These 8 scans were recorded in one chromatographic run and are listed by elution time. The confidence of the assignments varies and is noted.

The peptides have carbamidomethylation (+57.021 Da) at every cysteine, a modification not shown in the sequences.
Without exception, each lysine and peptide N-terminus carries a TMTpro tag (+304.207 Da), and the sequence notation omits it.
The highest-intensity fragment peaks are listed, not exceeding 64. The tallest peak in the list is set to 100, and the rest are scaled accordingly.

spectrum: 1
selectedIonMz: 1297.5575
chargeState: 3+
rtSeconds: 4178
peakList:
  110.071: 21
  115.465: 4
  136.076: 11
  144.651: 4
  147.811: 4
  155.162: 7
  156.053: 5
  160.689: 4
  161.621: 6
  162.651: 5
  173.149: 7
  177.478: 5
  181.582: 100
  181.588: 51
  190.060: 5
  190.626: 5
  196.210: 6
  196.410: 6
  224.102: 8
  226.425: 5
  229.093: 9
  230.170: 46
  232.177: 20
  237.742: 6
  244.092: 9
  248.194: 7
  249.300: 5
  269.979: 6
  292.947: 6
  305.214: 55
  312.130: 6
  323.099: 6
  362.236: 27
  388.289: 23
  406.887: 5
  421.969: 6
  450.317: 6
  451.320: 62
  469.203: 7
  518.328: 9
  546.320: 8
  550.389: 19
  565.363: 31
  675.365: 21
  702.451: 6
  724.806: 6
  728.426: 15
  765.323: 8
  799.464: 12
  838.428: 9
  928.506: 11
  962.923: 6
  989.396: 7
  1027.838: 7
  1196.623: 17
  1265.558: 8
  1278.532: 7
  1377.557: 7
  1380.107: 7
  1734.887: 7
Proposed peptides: {"GPSEYS(ph)EYN(deam)RNNMCYENNSPGNEAYNK": "15%", "GPSEYS(ph)EYNRNNMCYEN(deam)NSPGNEAYNK": "15%", "GPSEYS(ph)EYNRN(deam)NMCYENNSPGNEAYNK": "15%", "GPSEYS(ph)EYNRNNMCYENN(deam)SPGNEAYNK": "15%"}
Observed mass: 3889.651 Da
Annotated peaks, taking the likeliest candidate: 451.320 [y1], 565.363 [y2], 728.426 [y3], 799.464 [y4], 928.506 [y5], 1196.623 [y8], 362.236 [b1], 546.320 [b3], 675.365 [b4], 838.428 [b5], 518.328 [a3], 469.203 [internal PGNEA], 136.076 [immonium Y], 305.214 [whole tag]

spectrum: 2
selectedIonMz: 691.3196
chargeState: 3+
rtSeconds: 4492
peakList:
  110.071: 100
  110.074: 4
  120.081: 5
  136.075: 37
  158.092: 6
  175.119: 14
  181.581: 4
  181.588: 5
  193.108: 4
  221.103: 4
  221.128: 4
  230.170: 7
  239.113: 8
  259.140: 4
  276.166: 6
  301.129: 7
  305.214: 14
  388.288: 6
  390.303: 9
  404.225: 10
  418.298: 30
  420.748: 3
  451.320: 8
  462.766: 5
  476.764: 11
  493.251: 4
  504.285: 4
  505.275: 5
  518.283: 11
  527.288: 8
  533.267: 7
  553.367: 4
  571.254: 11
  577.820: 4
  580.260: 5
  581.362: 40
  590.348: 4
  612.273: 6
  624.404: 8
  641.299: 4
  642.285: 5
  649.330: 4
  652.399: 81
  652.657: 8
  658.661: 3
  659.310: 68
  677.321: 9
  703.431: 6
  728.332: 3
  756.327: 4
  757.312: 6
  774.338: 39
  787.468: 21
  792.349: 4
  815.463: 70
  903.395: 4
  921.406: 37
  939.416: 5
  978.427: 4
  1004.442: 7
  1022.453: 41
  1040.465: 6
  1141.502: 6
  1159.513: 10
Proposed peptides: {"LYAYHTFN(deam)GS(ph)EQTR": "90%"}
Monoisotopic mass: 2070.9373 Da | Observed mass: 2070.937 Da | Residues the ladder does not order: F7-S10
Annotated peaks: 175.119 [y1], 276.166 [y2], 404.225 [y3], 533.267 [y4], 418.298 [b1], 581.362 [b2], 652.399 [b3], 815.463 [b4], 476.764 [b5++], 527.288 [b6++], 158.092 [y1-NH3], 259.140 [y2-NH3], 659.310 [y6-H3PO4], 774.338 [y7-H3PO4], 921.406 [y8-H3PO4], 1022.453 [y9-H3PO4], 1159.513 [y10-H3PO4], 580.260 [y10-H3PO4++], 518.283 [b6-H2O++], 649.330 [b8-H2O++], 390.303 [a1], 553.367 [a2], 624.404 [a3], 787.468 [a4], 658.661 [p-H3PO4+++], 221.103 [internal HT-H2O], 239.113 [internal HT], 301.129 [internal YH], 110.071 [immonium H], 120.081 [immonium F], 136.075 [immonium Y], 305.214 [whole tag]

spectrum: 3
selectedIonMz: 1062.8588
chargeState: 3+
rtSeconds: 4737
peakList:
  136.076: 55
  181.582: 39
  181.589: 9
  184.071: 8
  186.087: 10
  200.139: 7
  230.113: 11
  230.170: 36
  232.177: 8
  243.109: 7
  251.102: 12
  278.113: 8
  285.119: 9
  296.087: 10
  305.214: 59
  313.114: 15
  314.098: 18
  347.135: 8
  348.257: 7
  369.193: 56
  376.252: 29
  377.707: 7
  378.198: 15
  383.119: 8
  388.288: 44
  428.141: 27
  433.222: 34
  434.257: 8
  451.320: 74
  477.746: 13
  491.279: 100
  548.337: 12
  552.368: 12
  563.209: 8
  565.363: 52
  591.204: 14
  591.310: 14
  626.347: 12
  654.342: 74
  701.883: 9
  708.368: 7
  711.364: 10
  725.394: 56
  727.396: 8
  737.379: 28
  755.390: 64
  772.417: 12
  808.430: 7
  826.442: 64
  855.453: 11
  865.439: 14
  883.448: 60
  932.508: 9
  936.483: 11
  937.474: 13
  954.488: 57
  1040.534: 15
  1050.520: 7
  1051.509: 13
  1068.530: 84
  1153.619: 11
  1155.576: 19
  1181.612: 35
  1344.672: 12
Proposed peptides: {"ENS(ph)THKDPDLS(ph)LDVNAETK as its M+1 isotope": "30%", "ENST(ph)HKDPDLS(ph)LDVNAETK as its M+1 isotope": "10%"}
Observed mass: 3185.555 Da (M+1 peak)
Annotated peaks, taking the likeliest candidate: 451.320 [y1], 552.368 [y2], 737.379 [y10++], 434.257 [b1], 701.883 [b7-H3PO4++], 305.214 [whole tag]

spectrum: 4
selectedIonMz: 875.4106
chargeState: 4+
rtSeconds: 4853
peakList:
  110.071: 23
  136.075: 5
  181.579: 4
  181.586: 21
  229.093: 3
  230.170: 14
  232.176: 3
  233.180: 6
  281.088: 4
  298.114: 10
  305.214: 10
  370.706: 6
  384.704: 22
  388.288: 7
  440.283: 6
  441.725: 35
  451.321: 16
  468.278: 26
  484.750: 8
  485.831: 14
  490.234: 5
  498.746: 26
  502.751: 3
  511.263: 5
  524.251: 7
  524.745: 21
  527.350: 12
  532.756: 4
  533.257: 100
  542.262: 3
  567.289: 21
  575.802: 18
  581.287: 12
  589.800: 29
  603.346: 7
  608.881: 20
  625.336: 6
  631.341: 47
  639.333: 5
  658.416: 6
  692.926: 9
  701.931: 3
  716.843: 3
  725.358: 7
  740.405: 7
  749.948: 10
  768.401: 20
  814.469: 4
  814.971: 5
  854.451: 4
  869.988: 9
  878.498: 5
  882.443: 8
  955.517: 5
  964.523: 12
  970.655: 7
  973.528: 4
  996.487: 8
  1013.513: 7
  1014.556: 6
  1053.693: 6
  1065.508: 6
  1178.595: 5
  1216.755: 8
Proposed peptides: {"YYHNNS(ph)IVGDQENS(ph)VYT(ph)SKK": "98%"}
Monoisotopic mass: 3497.6128 Da | Observed mass: 3497.613 Da | Residues the ladder does not order: S6-T17, S18-K19
Annotated peaks: 451.321 [y1], 970.655 [y3], 485.831 [y3++], 468.278 [b1], 631.341 [b2], 768.401 [b3], 384.704 [b3++], 882.443 [b4], 441.725 [b4++], 996.487 [b5], 498.746 [b5++], 1053.693 [y4-H3PO4], 527.350 [y4-H3PO4++], 1216.755 [y5-H3PO4], 608.881 [y5-H3PO4++], 658.416 [y6-H3PO4++], 1013.513 [y12-H3PO4++], 490.234 [b5-NH3++], 1065.508 [b6-H3PO4], 533.257 [b6-H3PO4++], 1178.595 [b7-H3PO4], 589.800 [b7-H3PO4++], 639.333 [b8-H3PO4++], 725.358 [b10-H3PO4++], 440.283 [a1], 603.346 [a2], 740.405 [a3], 854.451 [a4], 229.093 [internal NN], 281.088 [internal S(ph)I], 110.071 [immonium H], 136.075 [immonium Y], 305.214 [whole tag]

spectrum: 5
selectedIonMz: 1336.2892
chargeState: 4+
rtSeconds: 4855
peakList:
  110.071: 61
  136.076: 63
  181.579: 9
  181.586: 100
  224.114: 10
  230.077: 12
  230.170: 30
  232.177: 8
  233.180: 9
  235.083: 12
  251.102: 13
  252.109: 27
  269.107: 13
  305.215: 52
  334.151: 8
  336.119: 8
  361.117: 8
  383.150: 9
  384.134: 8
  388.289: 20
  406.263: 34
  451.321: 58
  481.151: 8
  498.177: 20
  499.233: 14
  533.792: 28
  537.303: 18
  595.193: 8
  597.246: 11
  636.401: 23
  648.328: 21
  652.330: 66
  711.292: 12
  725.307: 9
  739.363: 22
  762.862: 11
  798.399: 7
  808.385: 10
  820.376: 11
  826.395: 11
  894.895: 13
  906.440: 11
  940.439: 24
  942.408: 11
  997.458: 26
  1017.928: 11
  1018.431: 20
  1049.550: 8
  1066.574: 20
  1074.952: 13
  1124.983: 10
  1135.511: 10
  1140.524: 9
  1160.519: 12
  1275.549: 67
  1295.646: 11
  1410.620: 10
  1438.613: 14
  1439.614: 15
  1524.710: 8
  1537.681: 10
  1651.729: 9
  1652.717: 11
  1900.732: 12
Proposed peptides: {"TMDSSNGYDYVNHMDNVQYS(ph)YDTEEDEDDNDNDNCRGQK as its M+1 isotope": "45%", "TMDSSNGYDYVNHMDNVQYSYDT(ph)EEDEDDNDNDNCRGQK as its M+1 isotope": "20%", "TMDSSNGYDYVNHMDNVQYSY(ph)DTEEDEDDNDNDNCRGQK as its M+1 isotope": "15%", "TMDSSNGYDYVNHMDNVQY(ph)SYDTEEDEDDNDNDNCRGQK as its M+1 isotope": "15%"}
Observed mass: 5341.128 Da (M+1 peak)
Annotated peaks, taking the likeliest candidate: 451.321 [y1], 636.401 [y3], 1066.574 [y6], 533.792 [y6++], 1295.646 [y8], 648.328 [y8++], 1524.710 [y10], 762.862 [y10++], 820.376 [y11++], 942.408 [y13++], 406.263 [b1], 537.303 [b2], 652.330 [b3], 739.363 [b4], 826.395 [b5], 940.439 [b6], 997.458 [b7], 1160.519 [b8], 1275.549 [b9], 1438.613 [b10], 1537.681 [b11], 1651.729 [b12], 894.895 [b13++], 1017.928 [b15++], 1074.952 [b16++], 1049.550 [y6-NH3], 808.385 [b5-H2O], 798.399 [a5], 1410.620 [a10], 224.114 [internal NH-CO], 230.077 [internal DN], 252.109 [internal NH], 269.107 [internal HM], 336.119 [internal GYD], 361.117 [internal MDN], 383.150 [internal NHM], 384.134 [internal HMD], 498.177 [internal NHMD], 110.071 [immonium H], 136.076 [immonium Y], 305.215 [whole tag], 1018.431 [b15++ isotope], 1439.614 [b10 isotope]

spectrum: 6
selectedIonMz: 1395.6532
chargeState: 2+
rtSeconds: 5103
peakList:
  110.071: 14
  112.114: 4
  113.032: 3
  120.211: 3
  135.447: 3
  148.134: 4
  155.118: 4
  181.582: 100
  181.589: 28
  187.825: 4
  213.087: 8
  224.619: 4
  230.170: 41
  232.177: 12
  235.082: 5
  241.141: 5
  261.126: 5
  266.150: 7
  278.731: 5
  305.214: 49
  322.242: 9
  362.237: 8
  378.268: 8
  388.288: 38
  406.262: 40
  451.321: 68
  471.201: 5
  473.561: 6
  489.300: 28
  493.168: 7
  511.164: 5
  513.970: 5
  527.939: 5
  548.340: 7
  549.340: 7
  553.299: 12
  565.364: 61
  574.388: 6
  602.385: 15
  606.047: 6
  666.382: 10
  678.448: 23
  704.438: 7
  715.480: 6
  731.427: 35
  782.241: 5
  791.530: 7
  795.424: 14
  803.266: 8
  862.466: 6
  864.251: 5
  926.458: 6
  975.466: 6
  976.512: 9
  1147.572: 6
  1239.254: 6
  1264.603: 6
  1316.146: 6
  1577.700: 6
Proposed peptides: {"TM(ox)LEMNGNEDSCQS(ph)IINK as its M+2 isotope": "60%", "TM(ox)LEMNGNEDS(ph)CQSIINK as its M+2 isotope": "35%"}
Observed mass: 2789.292 Da (M+2 peak)
Annotated peaks, taking the likeliest candidate: 451.321 [y1], 565.364 [y2], 678.448 [y3], 791.530 [y4], 406.262 [b1], 553.299 [b2], 666.382 [b3], 795.424 [b4], 926.458 [b5], 548.340 [y2-NH3], 489.300 [b2-CH4SO], 602.385 [b3-CH4SO], 731.427 [b4-CH4SO], 862.466 [b5-CH4SO], 976.512 [b6-CH4SO], 1147.572 [b8-CH4SO], 378.268 [a1], 305.214 [whole tag], 549.340 [y2-NH3 isotope]

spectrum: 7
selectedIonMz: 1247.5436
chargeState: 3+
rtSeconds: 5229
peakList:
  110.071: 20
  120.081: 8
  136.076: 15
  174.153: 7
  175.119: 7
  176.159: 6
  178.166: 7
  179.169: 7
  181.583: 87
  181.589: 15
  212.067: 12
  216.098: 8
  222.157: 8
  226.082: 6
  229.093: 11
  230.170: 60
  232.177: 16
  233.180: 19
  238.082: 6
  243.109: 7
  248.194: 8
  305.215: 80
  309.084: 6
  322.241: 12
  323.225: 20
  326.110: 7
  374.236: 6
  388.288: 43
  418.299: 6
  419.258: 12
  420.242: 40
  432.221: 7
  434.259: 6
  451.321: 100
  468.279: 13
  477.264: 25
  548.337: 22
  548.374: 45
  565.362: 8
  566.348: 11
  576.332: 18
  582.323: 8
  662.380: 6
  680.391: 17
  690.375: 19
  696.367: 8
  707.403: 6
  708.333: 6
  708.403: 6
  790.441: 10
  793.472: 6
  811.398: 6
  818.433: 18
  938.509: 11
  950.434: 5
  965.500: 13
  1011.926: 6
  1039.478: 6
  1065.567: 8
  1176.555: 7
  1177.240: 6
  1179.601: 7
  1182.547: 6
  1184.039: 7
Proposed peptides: {"DGVNQFVDES(ph)TNEEERDS(ph)DNTTLNDK as its M+1 isotope": "20%", "DGVNQFVDESTNEEERDS(ph)DNTT(ph)LNDK as its M+1 isotope": "10%", "DGVNQFVDES(ph)TNEEERDSDNTT(ph)LNDK as its M+1 isotope": "10%", "DGVNQFVDESTNEEERDS(ph)DNT(ph)TLNDK as its M+1 isotope": "10%"}
Observed mass: 3739.609 Da (M+1 peak)
Annotated peaks, taking the likeliest candidate: 451.321 [y1], 566.348 [y2], 680.391 [y3], 793.472 [y4], 420.242 [b1], 477.264 [b2], 576.332 [b3], 690.375 [b4], 818.433 [b5], 965.500 [b6], 1179.601 [b8], 662.380 [y3-H2O], 548.337 [a3], 790.441 [a5], 120.081 [immonium F], 305.215 [whole tag]

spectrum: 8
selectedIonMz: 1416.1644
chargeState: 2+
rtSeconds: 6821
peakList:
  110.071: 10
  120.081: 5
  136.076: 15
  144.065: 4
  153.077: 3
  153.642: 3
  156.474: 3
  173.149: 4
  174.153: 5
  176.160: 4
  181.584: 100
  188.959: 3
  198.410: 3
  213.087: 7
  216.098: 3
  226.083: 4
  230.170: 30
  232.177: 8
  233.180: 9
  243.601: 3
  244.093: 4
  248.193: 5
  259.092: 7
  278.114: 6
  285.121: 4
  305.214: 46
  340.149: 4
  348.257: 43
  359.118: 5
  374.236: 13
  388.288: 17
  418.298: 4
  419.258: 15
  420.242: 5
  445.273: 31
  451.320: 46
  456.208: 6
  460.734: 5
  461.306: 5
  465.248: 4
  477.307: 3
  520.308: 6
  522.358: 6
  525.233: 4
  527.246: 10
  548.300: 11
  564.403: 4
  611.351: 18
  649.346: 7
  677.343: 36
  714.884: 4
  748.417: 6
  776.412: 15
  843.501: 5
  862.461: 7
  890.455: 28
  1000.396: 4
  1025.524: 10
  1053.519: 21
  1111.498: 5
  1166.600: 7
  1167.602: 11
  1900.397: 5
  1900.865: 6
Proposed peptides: {"NEEVNYIINEVDS(ph)SNDCK as its M+1 isotope": "50%", "NEEVNYIINEVDSS(ph)NDCK as its M+1 isotope": "45%"}
Observed mass: 2830.314 Da (M+1 peak)
Annotated peaks, taking the likeliest candidate: 451.320 [y1], 611.351 [y2], 419.258 [b1], 548.300 [b2], 677.343 [b3], 776.412 [b4], 890.455 [b5], 1053.519 [b6], 1166.600 [b7], 1111.498 [y7-H3PO4], 520.308 [a2], 649.346 [a3], 748.417 [a4], 862.461 [a5], 1025.524 [a6], 136.076 [immonium Y], 305.214 [whole tag], 1167.602 [b7 isotope]

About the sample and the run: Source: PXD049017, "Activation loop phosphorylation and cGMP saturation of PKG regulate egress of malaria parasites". Biological source: Plasmodium falciparum 3D7. Experimental condition: strain: 3D7; material: schizonts; treatment: compound 2 for 2 h then washout for 15 min; extract: phosphopeptides (SMOAC TiO2 and Fe-NTA), high pH reversed-phase fraction; tmt mix: PKG-GFP control, pkg T695A and pkg T695E lines (rapamycin treated), 3 biological x 2 technical replicates; fraction: 4. Protease for the digest: trypsin. Acquisition details: instrument Orbitrap Eclipse, fragmentation HCD.